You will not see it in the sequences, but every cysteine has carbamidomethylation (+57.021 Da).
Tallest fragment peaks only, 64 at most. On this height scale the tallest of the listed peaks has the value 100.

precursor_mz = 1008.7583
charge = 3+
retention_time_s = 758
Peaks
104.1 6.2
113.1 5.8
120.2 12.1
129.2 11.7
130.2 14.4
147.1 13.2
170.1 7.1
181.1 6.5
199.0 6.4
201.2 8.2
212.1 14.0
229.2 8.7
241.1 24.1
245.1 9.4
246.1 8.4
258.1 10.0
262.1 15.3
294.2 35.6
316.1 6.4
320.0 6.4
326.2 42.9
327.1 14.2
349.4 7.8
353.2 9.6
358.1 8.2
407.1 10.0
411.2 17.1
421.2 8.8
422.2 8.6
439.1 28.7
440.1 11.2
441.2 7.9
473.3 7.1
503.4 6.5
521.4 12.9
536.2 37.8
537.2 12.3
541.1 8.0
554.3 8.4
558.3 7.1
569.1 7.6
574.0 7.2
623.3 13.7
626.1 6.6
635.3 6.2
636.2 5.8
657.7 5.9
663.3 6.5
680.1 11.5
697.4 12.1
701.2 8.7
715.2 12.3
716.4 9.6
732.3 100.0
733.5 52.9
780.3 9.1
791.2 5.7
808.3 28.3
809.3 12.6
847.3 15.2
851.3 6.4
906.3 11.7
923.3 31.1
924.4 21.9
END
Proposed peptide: TRYDSGQDLDEEGMNM[Oxidation]GDFDPNNIFK (65%) / TRYDSGQDLDEEGM[Oxidation]NMGDFDPNNIFK (30%)
The fragments leave the site open.
Peak labels (first sequence):
* 104.1 = immonium M
* 120.2 = immonium F
* 147.1 = y1
* 241.1 = b2-NH3
* 258.1 = b2
* 294.2 = y2
* 407.1 = y3
* 421.2 = b3
* 503.4 = y4-H2O
* 521.4 = y4
* 536.2 = b4
* 537.2 = b4 iso1
* 623.3 = b5
* 635.3 = y5
* 663.3 = b6-NH3
* 732.3 = y6
* 733.5 = y6 iso1
* 780.3 = a7 or y13++
* 808.3 = b7 or y14++
* 847.3 = y7 or b15-H2O++
* 906.3 = b8-NH3
* 923.3 = b8
* 924.4 = b8 iso1

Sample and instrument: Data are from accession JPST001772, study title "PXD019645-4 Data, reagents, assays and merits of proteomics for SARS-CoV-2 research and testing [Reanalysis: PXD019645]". Protease for the digest: trypsin. Measured on Orbitrap Fusion Lumos. MS2 resolution: low (0.5 m/z tolerance).